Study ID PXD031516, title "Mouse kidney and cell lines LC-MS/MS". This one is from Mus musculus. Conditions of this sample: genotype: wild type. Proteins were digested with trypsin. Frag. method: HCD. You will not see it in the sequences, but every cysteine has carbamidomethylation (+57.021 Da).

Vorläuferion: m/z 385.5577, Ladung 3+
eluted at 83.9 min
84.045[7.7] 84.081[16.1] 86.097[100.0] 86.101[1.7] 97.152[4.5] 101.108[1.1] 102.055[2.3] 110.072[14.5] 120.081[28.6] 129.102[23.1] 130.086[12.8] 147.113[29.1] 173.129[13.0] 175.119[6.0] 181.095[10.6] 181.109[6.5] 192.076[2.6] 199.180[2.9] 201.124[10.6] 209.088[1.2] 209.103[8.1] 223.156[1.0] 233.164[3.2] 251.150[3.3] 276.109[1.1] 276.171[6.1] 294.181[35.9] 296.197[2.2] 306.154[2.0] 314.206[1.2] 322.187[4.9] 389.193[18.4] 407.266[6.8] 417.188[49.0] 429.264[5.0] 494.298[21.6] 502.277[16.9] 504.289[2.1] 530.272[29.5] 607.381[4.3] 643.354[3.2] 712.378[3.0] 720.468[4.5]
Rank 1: EPAHLLSLFK
Confidence: almost certain
Modified residues: none
Explained intensity: 86%
Protein match: Scinderin (Scin, Q60604)
Species: Mus musculus
Fragment matches: 147.113 = y1 | 294.181 = y2 | 407.266 = y3 | 494.298 = y4 | 607.381 = y5 | 720.468 = y6 | 429.264 = y7^2 | 129.102 = y1-H2O | 130.086 = y1-NH3 | 276.171 = y2-H2O | 417.188 = b4-H2O | 530.272 = b5-H2O | 643.354 = b6-H2O | 102.055 = a1 | 173.129 = int LS-CO | 181.109 = int AH-CO | 201.124 = int LS | 209.103 = int AH | 223.156 = int HL-CO | 251.150 = int HL | 296.197 = int LLS-H2O | 306.154 = int PAH | 314.206 = int LLS | 322.187 = int AHL | 84.045 = E-H2O immonium | 84.081 = K-NH3 immonium | 86.097 = L/I immonium | 101.108 = K immonium | 110.072 = H immonium | 120.081 = F immonium